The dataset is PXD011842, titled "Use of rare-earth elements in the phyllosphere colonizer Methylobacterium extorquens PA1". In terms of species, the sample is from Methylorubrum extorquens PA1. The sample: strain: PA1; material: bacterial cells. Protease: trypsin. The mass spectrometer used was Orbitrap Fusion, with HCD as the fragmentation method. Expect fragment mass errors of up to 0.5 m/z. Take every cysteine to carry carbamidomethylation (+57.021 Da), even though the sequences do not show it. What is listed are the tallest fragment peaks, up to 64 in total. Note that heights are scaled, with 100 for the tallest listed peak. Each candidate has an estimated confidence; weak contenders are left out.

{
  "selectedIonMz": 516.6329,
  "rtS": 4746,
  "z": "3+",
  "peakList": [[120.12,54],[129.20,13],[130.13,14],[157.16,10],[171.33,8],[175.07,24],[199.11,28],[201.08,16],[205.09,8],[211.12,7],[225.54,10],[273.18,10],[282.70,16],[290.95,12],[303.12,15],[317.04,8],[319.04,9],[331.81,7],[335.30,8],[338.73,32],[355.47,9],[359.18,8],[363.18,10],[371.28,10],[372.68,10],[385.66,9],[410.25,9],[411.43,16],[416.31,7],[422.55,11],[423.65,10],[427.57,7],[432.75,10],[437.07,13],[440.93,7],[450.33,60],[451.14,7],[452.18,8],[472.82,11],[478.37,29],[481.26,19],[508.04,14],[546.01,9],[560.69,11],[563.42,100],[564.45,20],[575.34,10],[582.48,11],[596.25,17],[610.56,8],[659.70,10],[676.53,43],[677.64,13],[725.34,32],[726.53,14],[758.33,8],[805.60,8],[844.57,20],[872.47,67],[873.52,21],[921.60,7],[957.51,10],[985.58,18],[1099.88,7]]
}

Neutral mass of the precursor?
1546.877 Da, found by subtracting 1.00728 from the m/z and multiplying the difference by 3.

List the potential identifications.
1. DLRPWGFILFKR (confidence 99%)

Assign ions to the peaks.
120.12 -> imm. F, 157.16 -> y_1-H2O+, 175.07 -> y_1+, 201.08 -> a_2+, 211.12 -> b_2-H2O+, 303.12 -> y_2+, 338.73 -> y_5++, 363.18 -> b_6++, 437.07 -> b_7++, 450.33 -> y_3+, 451.14 -> y_3+ iso1, 478.37 -> y_11+++, 563.42 -> y_4+, 564.45 -> y_4+ iso1, 582.48 -> y_9++, 676.53 -> y_5+, 677.64 -> y_5+ iso1, 725.34 -> b_6+, 726.53 -> b_6+ iso1, 872.47 -> b_7+, 873.52 -> b_7+ iso1, 985.58 -> b_8+

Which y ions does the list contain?
y1, y2, y3, y4, y5, y9 and y11.